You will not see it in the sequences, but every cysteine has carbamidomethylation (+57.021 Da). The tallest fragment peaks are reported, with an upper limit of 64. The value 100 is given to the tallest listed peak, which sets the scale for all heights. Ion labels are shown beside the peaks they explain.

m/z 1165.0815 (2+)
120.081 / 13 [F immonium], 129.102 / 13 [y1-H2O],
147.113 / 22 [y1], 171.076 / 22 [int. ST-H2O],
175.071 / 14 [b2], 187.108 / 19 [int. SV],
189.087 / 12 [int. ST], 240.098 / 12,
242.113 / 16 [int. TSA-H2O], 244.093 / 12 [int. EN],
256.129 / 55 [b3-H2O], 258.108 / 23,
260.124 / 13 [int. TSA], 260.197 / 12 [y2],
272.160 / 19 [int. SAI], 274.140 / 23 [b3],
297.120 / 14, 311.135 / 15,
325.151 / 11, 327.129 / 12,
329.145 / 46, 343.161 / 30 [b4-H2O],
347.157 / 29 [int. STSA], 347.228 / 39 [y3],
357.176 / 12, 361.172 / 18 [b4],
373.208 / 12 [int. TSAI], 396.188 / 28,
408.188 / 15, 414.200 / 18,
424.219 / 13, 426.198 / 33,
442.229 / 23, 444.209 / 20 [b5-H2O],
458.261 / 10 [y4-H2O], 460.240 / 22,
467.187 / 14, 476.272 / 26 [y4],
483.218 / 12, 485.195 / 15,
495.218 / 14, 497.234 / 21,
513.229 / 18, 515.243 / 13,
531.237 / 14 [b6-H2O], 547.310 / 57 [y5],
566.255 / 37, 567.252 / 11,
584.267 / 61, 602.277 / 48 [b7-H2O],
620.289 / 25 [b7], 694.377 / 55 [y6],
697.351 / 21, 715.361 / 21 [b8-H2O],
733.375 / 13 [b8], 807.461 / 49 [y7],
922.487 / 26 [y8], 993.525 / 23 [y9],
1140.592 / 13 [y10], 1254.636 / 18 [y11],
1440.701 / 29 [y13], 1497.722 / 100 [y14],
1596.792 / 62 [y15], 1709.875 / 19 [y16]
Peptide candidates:
- SSVSTSAIVGGENFADLFAESLK	99%
Mods: none
Elemental formula: C102H161N25O37
Error: -0.0 ppm
Bond coverage: 18 of 22
Protein: 30S ribosomal protein S1 (rpsA, A0ABR4RBB5)
Protein's organism: Bordetella bronchiseptica
Stretches of unproven order: T5-A7, G11-E12

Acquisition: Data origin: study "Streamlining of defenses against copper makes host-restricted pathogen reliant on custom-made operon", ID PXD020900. Biological source: Bordetella bronchiseptica. Experimental condition: material: cells; medium: Stainer-Scholte medium. For digestion, trypsin was used. The experiment used Q Exactive as its mass spectrometer.